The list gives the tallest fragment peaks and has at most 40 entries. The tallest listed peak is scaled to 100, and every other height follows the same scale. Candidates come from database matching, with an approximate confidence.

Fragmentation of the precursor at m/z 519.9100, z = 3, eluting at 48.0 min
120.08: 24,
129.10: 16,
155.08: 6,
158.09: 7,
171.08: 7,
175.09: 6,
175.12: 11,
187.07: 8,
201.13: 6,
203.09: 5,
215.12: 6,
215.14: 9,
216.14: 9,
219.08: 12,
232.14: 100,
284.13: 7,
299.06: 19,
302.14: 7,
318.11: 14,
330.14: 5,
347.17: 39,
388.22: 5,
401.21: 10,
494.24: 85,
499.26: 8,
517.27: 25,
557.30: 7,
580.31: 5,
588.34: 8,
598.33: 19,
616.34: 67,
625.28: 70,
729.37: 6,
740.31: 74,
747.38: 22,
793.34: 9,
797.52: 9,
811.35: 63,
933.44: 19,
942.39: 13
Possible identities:
1. SKATEVMADMFDGR, 98%
Modified residues: none | Calculated mass: 1556.6963 Da | Matched intensity: 88% | Source protein: Testis-specific Y-encoded-like protein 6 (TSPYL6, Q8N831) | Position in protein: 30-43 | Organism: Homo sapiens | Order not shown by the fragments: S1-K2, A3-T4
What each peak is:
232.14  y2
494.24  y4
740.31  y6
625.28  y5
616.34  b6
811.35  y7
347.17  y3
517.27  b5
120.08  immonium F
747.38  b7
933.44  b9
598.33  b6-H2O
318.11  int MAD
942.39  y8
175.12  y1
401.21  int ATEV
216.14  b2
793.34  y7-H2O
499.26  b5-H2O
588.34  a6
187.07  int AD
302.14  int ATE
284.13  int ATE-H2O
158.09  y1-NH3
215.12  y2-NH3
175.09  int MA-CO
729.37  b7-H2O
203.09  int MA
388.22  b4

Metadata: The sample was obtained from Homo sapiens. The protein sample was treated with trypsin for digestion. Ion dissociation was performed by HCD.